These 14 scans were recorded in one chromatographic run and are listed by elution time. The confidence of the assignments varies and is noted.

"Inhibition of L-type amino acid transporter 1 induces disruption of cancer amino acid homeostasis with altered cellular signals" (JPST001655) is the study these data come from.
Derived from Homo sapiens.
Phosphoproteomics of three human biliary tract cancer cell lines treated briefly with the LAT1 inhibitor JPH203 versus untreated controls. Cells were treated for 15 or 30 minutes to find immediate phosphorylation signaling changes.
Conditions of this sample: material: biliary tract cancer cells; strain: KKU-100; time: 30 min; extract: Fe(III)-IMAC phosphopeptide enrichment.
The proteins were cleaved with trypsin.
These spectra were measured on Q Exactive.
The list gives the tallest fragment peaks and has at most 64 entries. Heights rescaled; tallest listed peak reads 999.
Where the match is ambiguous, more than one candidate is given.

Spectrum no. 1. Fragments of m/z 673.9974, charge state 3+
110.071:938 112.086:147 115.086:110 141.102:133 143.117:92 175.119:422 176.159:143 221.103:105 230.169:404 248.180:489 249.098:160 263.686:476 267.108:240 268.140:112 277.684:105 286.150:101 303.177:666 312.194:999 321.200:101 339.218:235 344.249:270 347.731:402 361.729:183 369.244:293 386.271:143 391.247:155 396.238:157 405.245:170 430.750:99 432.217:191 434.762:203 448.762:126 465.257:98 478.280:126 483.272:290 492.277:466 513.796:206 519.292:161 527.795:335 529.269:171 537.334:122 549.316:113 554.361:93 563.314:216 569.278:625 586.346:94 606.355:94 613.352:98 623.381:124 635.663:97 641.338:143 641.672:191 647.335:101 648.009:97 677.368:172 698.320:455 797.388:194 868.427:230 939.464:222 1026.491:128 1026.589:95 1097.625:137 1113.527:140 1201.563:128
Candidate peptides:
1. [TMT6plex]-RPAS[Phospho]VSSSAAVEHEQR 0.95
Modifications: a TMT 6/10/11-plex tag on the N-terminus and phosphorylation on S4 | Mass error: -1.7 ppm | Cleavages seen: 12 of 15
Matched peaks: [(110.071, "H immonium"), (112.086, "R-NH3 immonium"), (175.119, "y1"), (230.169, "whole tag"), (249.098, "internal-EH-H2O"), (267.108, "internal-EH"), (277.684, "b3++"), (286.150, "y2-NH3"), (303.177, "y2"), (312.194, "b4-H3PO4++"), (361.729, "b5-H3PO4++"), (386.271, "b1"), (405.245, "b6-H3PO4++"), (432.217, "y3"), (448.762, "b7-H3PO4++"), (492.277, "b8-H3PO4++"), (527.795, "b9-H3PO4++"), (537.334, "b3-NH3"), (554.361, "b3"), (563.314, "b10-H3PO4++"), (569.278, "y4"), (623.381, "b4-H3PO4"), (641.338, "p-H3PO4+++"), (641.672, "p-H3PO4+++ iso1"), (677.368, "b12-H3PO4++"), (698.320, "y5"), (797.388, "y6"), (868.427, "y7"), (939.464, "y8"), (1026.491, "y9"), (1113.527, "y10")]

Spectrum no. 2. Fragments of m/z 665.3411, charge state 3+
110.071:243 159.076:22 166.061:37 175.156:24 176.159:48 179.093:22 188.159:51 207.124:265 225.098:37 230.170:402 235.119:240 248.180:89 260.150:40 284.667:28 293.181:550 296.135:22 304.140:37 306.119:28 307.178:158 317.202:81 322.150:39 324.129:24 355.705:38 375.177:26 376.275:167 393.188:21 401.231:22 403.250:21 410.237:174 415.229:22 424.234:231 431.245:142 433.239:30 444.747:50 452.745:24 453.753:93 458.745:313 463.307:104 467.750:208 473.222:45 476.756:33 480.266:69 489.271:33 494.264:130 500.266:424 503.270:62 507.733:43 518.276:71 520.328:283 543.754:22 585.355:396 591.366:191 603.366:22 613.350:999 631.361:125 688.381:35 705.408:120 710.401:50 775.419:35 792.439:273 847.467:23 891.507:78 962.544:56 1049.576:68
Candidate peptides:
1. [TMT6plex]-SNS[Phospho]LPHSAVSNAGSK[TMT6plex] 0.98
Modifications: a TMT 6/10/11-plex tag on the N-terminus, phosphorylation on S3 and a TMT 6/10/11-plex tag on K15 | Mass error: -1.0 ppm | Cleavages seen: 11 of 14
Matched peaks: [(110.071, "H immonium"), (159.076, "internal-SA"), (207.124, "internal-PH-CO"), (225.098, "internal-HS"), (230.170, "whole tag"), (235.119, "internal-PH"), (296.135, "internal-HSA"), (304.140, "internal-PHS-H2O"), (317.202, "b1"), (322.150, "internal-PHS"), (376.275, "y1"), (393.188, "internal-PHSA"), (403.250, "a2"), (424.234, "b6-H3PO4++"), (431.245, "b2"), (463.307, "y2"), (467.750, "b7-H3PO4++"), (473.222, "b6++"), (500.266, "b3-H3PO4"), (503.270, "b8-H3PO4++"), (507.733, "b7-H2O++"), (520.328, "y3"), (591.366, "y4"), (613.350, "b4-H3PO4"), (688.381, "y5-NH3"), (705.408, "y5"), (710.401, "b5-H3PO4"), (775.419, "y6-NH3"), (792.439, "y6"), (847.467, "b6-H3PO4"), (891.507, "y7"), (962.544, "y8"), (1049.576, "y9")]

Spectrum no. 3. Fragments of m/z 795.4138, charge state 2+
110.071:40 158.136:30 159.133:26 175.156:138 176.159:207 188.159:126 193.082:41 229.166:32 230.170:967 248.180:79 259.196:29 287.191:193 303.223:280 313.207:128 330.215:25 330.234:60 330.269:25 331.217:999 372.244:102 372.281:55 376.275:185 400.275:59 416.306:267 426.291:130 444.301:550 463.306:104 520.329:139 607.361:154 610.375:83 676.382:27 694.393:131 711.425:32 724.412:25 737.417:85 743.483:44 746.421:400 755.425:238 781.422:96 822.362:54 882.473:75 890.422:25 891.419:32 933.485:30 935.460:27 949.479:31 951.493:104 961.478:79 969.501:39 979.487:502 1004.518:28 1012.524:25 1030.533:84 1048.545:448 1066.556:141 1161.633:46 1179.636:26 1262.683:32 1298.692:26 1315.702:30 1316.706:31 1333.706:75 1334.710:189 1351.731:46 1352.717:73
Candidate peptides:
1. [TMT6plex]-TLPS[Phospho]TSSSGSK[TMT6plex] 0.98
Modifications: a TMT 6/10/11-plex tag on the N-terminus, phosphorylation on S4 and a TMT 6/10/11-plex tag on K11 | Mass error: +1.0 ppm | Cleavages seen: 9 of 10
Matched peaks: [(230.170, "whole tag"), (303.223, "a1"), (331.217, "b1"), (376.275, "y1"), (416.306, "a2"), (426.291, "b2-H2O"), (444.301, "b2"), (463.306, "y2"), (520.329, "y3"), (607.361, "y4"), (610.375, "b4-H3PO4"), (676.382, "y5-H2O"), (694.393, "y5"), (711.425, "b5-H3PO4"), (746.421, "p-H3PO4++"), (781.422, "y6"), (882.473, "y7"), (951.493, "y8-H3PO4"), (1048.545, "y9-H3PO4"), (1161.633, "y10-H3PO4")]

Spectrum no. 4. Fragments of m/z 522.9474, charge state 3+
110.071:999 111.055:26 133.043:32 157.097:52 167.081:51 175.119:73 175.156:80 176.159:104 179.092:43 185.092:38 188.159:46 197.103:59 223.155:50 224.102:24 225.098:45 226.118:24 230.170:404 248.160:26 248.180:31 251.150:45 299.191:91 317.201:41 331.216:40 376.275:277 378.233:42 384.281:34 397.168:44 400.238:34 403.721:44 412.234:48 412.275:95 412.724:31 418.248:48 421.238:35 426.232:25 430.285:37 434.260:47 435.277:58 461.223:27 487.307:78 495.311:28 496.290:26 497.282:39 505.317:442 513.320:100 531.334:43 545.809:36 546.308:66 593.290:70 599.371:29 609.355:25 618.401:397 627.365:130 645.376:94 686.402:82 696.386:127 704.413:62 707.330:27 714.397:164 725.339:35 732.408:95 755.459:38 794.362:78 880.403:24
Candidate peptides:
1. [TMT6plex]-S[Phospho]LTNSHLEK[TMT6plex] 0.60
2. [TMT6plex]-SLT[Phospho]NSHLEK[TMT6plex] 0.25
3. [TMT6plex]-SLTNS[Phospho]HLEK[TMT6plex] 0.10
Matched peaks (top candidate): [(110.071, "H immonium"), (197.103, "internal-SH-CO"), (223.155, "internal-HL-CO"), (225.098, "internal-SH"), (230.170, "whole tag"), (251.150, "internal-HL"), (376.275, "y1"), (378.233, "y4++"), (397.168, "b1"), (412.275, "b2-H3PO4"), (426.232, "b6-H3PO4++"), (487.307, "y2-H2O"), (505.317, "y2"), (513.320, "b3-H3PO4"), (593.290, "b3-H2O"), (618.401, "y3"), (627.365, "b4-H3PO4"), (707.330, "b4-H2O"), (714.397, "b5-H3PO4"), (725.339, "b4"), (755.459, "y4"), (794.362, "b5-H2O")]

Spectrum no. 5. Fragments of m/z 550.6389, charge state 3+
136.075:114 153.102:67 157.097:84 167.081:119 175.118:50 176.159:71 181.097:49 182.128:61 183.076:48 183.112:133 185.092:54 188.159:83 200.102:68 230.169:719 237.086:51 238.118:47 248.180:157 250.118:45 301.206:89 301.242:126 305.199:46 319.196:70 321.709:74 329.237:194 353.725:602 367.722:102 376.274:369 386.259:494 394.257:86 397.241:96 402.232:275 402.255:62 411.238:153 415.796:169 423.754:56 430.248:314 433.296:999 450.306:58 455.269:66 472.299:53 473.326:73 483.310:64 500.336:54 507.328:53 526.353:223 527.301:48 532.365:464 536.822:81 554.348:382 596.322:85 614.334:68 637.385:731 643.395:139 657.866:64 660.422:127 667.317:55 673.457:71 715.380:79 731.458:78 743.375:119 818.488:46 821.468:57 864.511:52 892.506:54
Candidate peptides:
1. [TMT6plex]-VGPAT[Phospho]PSAQVGK[TMT6plex] 0.99
Modifications: a TMT 6/10/11-plex tag on the N-terminus, phosphorylation on T5 and a TMT 6/10/11-plex tag on K12 | Mass error: -0.4 ppm | Cleavages seen: 10 of 11
Matched peaks: [(157.097, "internal-VG"), (167.081, "internal-PS-H2O"), (185.092, "internal-PS"), (200.102, "internal-AQ"), (230.169, "whole tag"), (301.242, "a1"), (329.237, "b1"), (376.274, "y1"), (386.259, "b2"), (433.296, "y2"), (483.310, "b3"), (526.353, "a4"), (532.365, "y3"), (554.348, "b4"), (637.385, "b5-H3PO4"), (643.395, "y4-NH3"), (660.422, "y4"), (731.458, "y5"), (818.488, "y6"), (821.468, "b7-H3PO4"), (892.506, "b8-H3PO4")]

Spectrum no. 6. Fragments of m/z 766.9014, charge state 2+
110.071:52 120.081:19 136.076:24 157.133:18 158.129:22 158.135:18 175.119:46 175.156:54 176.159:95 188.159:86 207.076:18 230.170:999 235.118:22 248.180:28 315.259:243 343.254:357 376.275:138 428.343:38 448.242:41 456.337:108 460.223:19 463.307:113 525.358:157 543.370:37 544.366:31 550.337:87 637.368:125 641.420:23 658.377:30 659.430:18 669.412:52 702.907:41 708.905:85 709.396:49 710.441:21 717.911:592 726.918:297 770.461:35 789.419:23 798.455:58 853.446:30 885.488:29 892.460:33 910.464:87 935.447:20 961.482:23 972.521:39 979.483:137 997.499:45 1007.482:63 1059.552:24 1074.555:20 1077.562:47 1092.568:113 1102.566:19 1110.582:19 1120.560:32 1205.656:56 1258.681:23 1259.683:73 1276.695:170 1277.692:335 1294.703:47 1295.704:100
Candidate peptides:
1. [TMT6plex]-LLS[Phospho]GSESSSK[TMT6plex] 0.98
Modifications: a TMT 6/10/11-plex tag on the N-terminus, phosphorylation on S3 and a TMT 6/10/11-plex tag on K10 | Mass error: -1.2 ppm | Cleavages seen: 8 of 9
Matched peaks: [(230.170, "whole tag"), (315.259, "a1"), (343.254, "b1"), (376.275, "y1"), (428.343, "a2"), (456.337, "b2"), (463.307, "y2"), (525.358, "b3-H3PO4"), (550.337, "y3"), (637.368, "y4"), (669.412, "b5-H3PO4"), (717.911, "p-H3PO4++"), (798.455, "b6-H3PO4"), (853.446, "y6"), (885.488, "b7-H3PO4"), (892.460, "y7-H2O"), (910.464, "y7"), (972.521, "b8-H3PO4"), (979.483, "y8-H3PO4"), (1059.552, "b9-H3PO4"), (1092.568, "y9-H3PO4")]

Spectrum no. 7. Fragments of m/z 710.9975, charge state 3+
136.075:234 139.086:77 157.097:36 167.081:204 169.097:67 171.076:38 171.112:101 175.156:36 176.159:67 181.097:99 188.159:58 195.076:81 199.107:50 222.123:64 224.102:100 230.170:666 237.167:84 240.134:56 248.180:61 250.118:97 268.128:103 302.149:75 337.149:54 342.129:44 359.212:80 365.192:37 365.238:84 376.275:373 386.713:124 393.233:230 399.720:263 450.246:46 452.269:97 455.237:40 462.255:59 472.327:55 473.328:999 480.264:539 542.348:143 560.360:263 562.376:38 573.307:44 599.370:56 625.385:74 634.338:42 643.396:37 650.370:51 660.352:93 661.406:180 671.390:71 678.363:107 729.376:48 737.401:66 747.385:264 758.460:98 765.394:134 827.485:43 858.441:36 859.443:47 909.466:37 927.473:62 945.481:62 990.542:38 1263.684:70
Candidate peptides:
1. [TMT6plex]-YSPTSPT[Phospho]YS[Phospho]PTSPK[TMT6plex] 0.75
2. [TMT6plex]-YSPTS[Phospho]PTYS[Phospho]PTSPK[TMT6plex] 0.15
Matched peaks (top candidate): [(136.075, "Y immonium"), (171.112, "internal-PT-CO"), (181.097, "internal-PT-H2O"), (199.107, "internal-PT"), (230.170, "whole tag"), (237.167, "y2++"), (365.238, "a1"), (376.275, "y1"), (393.233, "b1"), (452.269, "a2"), (462.255, "b2-H2O"), (473.328, "y2"), (480.264, "b2"), (542.348, "y3-H2O"), (560.360, "y3"), (643.396, "y4-H2O"), (650.370, "a4"), (660.352, "b4-H2O"), (661.406, "y4"), (678.363, "b4"), (737.401, "a5"), (747.385, "b5-H2O"), (758.460, "y5"), (765.394, "b5"), (827.485, "y6-H3PO4"), (945.481, "b7-H3PO4"), (990.542, "y7-H3PO4")]

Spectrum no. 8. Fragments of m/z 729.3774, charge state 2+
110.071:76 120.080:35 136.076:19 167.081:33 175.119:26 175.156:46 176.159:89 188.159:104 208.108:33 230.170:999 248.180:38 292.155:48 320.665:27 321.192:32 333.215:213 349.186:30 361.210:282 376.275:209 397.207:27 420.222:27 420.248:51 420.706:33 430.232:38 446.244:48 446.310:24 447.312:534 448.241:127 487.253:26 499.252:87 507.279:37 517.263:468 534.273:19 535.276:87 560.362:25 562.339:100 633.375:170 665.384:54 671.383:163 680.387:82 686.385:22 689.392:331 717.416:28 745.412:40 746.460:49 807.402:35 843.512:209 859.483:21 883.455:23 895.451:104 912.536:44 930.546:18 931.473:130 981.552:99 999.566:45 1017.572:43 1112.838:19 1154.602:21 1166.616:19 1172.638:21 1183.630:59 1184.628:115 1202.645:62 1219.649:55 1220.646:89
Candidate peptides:
1. [TMT6plex]-MSS[Phospho]PLADAK[TMT6plex] 0.98
Modifications: a TMT 6/10/11-plex tag on the N-terminus, phosphorylation on S3 and a TMT 6/10/11-plex tag on K9 | Mass error: -0.0 ppm | Cleavages seen: 8 of 8
Matched peaks: [(230.170, "whole tag"), (333.215, "a1"), (361.210, "b1"), (376.275, "y1"), (397.207, "internal-PLAD"), (420.248, "a2"), (430.232, "b2-H2O"), (447.312, "y2"), (448.241, "b2"), (517.263, "b3-H3PO4"), (562.339, "y3"), (633.375, "y4"), (680.387, "p-H3PO4++"), (746.460, "y5"), (843.512, "y6"), (912.536, "y7-H3PO4"), (999.566, "y8-H3PO4")]

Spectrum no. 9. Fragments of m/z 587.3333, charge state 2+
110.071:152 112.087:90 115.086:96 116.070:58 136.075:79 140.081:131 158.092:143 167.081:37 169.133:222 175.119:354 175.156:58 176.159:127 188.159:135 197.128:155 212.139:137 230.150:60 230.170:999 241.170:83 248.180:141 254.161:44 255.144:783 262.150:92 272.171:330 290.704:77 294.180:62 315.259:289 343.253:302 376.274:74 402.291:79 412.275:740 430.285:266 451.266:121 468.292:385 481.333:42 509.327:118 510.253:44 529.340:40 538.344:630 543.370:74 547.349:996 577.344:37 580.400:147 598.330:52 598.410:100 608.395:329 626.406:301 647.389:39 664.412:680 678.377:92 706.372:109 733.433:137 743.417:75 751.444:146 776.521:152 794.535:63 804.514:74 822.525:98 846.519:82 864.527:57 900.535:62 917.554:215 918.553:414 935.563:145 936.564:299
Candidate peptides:
1. [TMT6plex]-LS[Phospho]PVPVPR 0.99
Modifications: a TMT 6/10/11-plex tag on the N-terminus and phosphorylation on S2 | Mass error: -0.1 ppm | Cleavages seen: 5 of 7
Matched peaks: [(112.087, "R-NH3 immonium"), (158.092, "y1-NH3"), (169.133, "internal-PV-CO"), (175.119, "y1"), (197.128, "internal-PV"), (230.170, "whole tag"), (254.161, "y2-H2O"), (255.144, "y2-NH3"), (272.171, "y2"), (294.180, "internal-PVP"), (315.259, "a1"), (343.253, "b1"), (412.275, "b2-H3PO4"), (451.266, "y4-NH3"), (468.292, "y4"), (509.327, "b3-H3PO4"), (510.253, "b2"), (538.344, "p-H3PO4++"), (608.395, "b4-H3PO4"), (647.389, "y6-NH3"), (664.412, "y6"), (678.377, "a4"), (706.372, "b4"), (733.433, "y7-H3PO4"), (804.514, "b6-H3PO4")]

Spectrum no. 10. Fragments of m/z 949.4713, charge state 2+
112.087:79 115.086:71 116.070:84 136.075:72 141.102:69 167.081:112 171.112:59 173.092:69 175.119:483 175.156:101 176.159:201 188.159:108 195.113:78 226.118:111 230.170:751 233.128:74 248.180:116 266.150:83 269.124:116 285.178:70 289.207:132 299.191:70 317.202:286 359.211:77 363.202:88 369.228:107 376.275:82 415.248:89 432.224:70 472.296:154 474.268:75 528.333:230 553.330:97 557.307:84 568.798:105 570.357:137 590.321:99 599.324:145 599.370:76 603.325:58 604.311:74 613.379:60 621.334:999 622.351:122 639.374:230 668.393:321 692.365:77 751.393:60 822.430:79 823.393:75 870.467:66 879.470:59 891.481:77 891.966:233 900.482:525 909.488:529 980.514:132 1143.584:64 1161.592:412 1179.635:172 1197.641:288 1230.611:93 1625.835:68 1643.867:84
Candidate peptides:
1. [TMT6plex]-SPRS[Phospho]PQLSDFGLER 0.99
Modifications: a TMT 6/10/11-plex tag on the N-terminus and phosphorylation on S4 | Mass error: -0.9 ppm | Cleavages seen: 7 of 13
Matched peaks: [(112.087, "R-NH3 immonium"), (171.112, "internal-GL"), (175.119, "y1"), (226.118, "internal-PQ"), (230.170, "whole tag"), (289.207, "a1"), (317.202, "b1"), (474.268, "y4"), (553.330, "b3-NH3"), (570.357, "b3"), (590.321, "b9-H3PO4++"), (603.325, "y5-H2O"), (604.311, "y5-NH3"), (621.334, "y5"), (639.374, "b4-H3PO4"), (692.365, "b11-H3PO4++"), (823.393, "y7"), (900.482, "p-H3PO4++"), (1143.584, "y10-H2O"), (1161.592, "y10"), (1179.635, "b9-H3PO4"), (1230.611, "y11-H3PO4"), (1625.835, "b13-H3PO4")]

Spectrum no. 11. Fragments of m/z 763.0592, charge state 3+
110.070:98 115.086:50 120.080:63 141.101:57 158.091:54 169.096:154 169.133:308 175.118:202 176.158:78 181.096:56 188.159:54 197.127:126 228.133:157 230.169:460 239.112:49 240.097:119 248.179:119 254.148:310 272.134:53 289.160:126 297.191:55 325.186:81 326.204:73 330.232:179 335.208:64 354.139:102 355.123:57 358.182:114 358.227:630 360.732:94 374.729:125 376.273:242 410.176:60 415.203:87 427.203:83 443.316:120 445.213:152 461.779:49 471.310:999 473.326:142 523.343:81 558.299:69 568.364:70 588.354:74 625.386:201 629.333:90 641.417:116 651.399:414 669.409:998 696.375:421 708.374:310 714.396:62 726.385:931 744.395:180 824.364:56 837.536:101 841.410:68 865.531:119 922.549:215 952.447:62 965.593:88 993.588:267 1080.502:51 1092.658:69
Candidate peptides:
1. [TMT6plex]-QLPTPVGAVQQDPALSS[Phospho]NR 0.95
2. [TMT6plex]-QLPTPVGAVQQDPALS[Phospho]SNR 0.05
Modifications: a TMT 6/10/11-plex tag on the N-terminus and phosphorylation on S17 | Mass error: -0.6 ppm | Cleavages seen: 11 of 18
Matched peaks (top candidate): [(141.101, "internal-PA-CO"), (158.091, "y1-NH3"), (169.096, "internal-PA"), (169.133, "internal-PV-CO"), (175.118, "y1"), (197.127, "internal-PV"), (228.133, "internal-VQ"), (230.169, "whole tag"), (254.148, "internal-PVG"), (272.134, "y2-NH3"), (289.160, "y2"), (325.186, "internal-PVGA"), (330.232, "a1"), (358.182, "y3-H3PO4"), (358.227, "b1"), (443.316, "a2"), (445.213, "y4-H3PO4"), (471.310, "b2"), (558.299, "y5-H3PO4"), (568.364, "b3"), (629.333, "y6-H3PO4"), (641.417, "a4"), (651.399, "b4-H2O"), (669.409, "b4"), (726.385, "y7-H3PO4"), (824.364, "y7"), (837.536, "a6"), (841.410, "y8-H3PO4"), (865.531, "b6"), (922.549, "b7"), (965.593, "a8"), (993.588, "b8"), (1092.658, "b9")]

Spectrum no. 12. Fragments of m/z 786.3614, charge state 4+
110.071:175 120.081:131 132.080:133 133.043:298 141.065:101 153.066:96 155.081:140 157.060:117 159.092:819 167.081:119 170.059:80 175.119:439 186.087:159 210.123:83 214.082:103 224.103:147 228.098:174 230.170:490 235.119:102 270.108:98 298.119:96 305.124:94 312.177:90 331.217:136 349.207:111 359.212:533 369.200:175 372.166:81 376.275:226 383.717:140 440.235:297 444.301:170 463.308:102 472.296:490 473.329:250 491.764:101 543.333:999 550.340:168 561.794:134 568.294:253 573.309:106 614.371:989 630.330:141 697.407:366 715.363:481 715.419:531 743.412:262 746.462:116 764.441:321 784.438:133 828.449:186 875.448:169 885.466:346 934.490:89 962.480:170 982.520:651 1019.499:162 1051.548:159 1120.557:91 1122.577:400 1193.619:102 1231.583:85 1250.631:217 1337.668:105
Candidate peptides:
1. [TMT6plex]-EIAATC[Carbamidomethyl]SGTEWGQSSGAAS[Phospho]PGLFQAGHR 0.99
Modifications: a TMT 6/10/11-plex tag on the N-terminus, carbamidomethylation on C6 and phosphorylation on S19 | Mass error: -0.4 ppm | Cleavages seen: 18 of 27
Matched peaks: [(110.071, "H immonium"), (120.081, "F immonium"), (133.043, "C(cam) immonium"), (155.081, "internal-PG"), (159.092, "W immonium"), (175.119, "y1"), (186.087, "internal-GQ"), (230.170, "whole tag"), (312.177, "y2"), (331.217, "a1"), (359.212, "b1"), (369.200, "y3"), (372.166, "internal-WGQ"), (440.235, "y4"), (444.301, "a2"), (472.296, "b2"), (491.764, "y9++"), (543.333, "b3"), (561.794, "y11-H3PO4++"), (568.294, "y5"), (614.371, "b4"), (697.407, "b5-H2O"), (715.363, "y6"), (715.419, "b5"), (828.449, "y7"), (875.448, "b6"), (885.466, "y8"), (934.490, "a7"), (962.480, "b7"), (982.520, "y9"), (1019.499, "b8"), (1051.548, "y10-H3PO4"), (1120.557, "b9"), (1122.577, "y11-H3PO4"), (1193.619, "y12-H3PO4"), (1231.583, "b10-H2O"), (1250.631, "y13-H3PO4"), (1337.668, "y14-H3PO4")]

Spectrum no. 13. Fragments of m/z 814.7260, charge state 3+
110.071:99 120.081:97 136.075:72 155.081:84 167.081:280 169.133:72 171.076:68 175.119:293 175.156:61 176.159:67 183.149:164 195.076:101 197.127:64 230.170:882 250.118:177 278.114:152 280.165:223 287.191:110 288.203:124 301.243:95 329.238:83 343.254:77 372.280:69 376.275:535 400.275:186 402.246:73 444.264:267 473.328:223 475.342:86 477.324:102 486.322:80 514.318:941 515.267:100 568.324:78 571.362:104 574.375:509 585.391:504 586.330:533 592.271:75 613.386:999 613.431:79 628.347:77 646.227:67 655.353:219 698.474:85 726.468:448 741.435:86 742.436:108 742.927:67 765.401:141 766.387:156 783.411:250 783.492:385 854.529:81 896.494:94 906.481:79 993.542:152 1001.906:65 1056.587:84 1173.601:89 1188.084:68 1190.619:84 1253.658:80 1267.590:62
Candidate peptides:
1. [TMT6plex]-GLNVIGASDQS[Phospho]PLQS[Phospho]PSNLR 0.95
Modifications: a TMT 6/10/11-plex tag on the N-terminus, phosphorylation on S11 and phosphorylation on S15 | Mass error: +0.2 ppm | Cleavages seen: 12 of 19
Matched peaks: [(175.119, "y1"), (230.170, "whole tag"), (287.191, "b1"), (288.203, "y2"), (372.280, "a2"), (400.275, "b2"), (402.246, "y3"), (486.322, "a3"), (514.318, "b3"), (568.324, "y5-H2O"), (585.391, "a4"), (586.330, "y5"), (613.386, "b4"), (655.353, "y6-H3PO4"), (698.474, "a5"), (726.468, "b5"), (783.411, "y7-H3PO4"), (783.492, "b6"), (854.529, "b7"), (896.494, "y8-H3PO4"), (993.542, "y9-H3PO4"), (1056.587, "b9"), (1253.658, "b11-H3PO4")]

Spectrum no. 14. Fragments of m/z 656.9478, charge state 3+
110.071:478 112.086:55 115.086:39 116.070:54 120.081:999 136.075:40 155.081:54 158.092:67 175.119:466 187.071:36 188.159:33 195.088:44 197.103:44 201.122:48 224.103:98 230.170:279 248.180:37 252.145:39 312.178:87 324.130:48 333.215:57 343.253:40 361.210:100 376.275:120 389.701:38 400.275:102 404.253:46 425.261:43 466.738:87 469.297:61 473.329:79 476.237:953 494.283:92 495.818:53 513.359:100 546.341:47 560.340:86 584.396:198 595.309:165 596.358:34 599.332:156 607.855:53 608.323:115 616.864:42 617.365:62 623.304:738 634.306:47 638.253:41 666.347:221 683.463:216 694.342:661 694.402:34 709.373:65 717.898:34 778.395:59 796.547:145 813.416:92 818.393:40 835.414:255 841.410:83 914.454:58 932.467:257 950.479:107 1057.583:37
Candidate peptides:
1. [TMT6plex]-MDFAFPGS[Phospho]TNS[Phospho]LHR 0.95
Modifications: a TMT 6/10/11-plex tag on the N-terminus, phosphorylation on S8 and phosphorylation on S11 | Mass error: +0.5 ppm | Cleavages seen: 8 of 13
Matched peaks: [(110.071, "H immonium"), (112.086, "R-NH3 immonium"), (120.081, "F immonium"), (155.081, "internal-PG"), (158.092, "y1-NH3"), (175.119, "y1"), (230.170, "whole tag"), (312.178, "y2"), (333.215, "a1"), (361.210, "b1"), (425.261, "y3"), (476.237, "b2"), (494.283, "y4-H3PO4"), (595.309, "a3"), (608.323, "y5-H3PO4"), (623.304, "b3"), (638.253, "y10++"), (666.347, "a4"), (694.342, "b4"), (709.373, "y6-H3PO4"), (813.416, "a5"), (841.410, "b5")]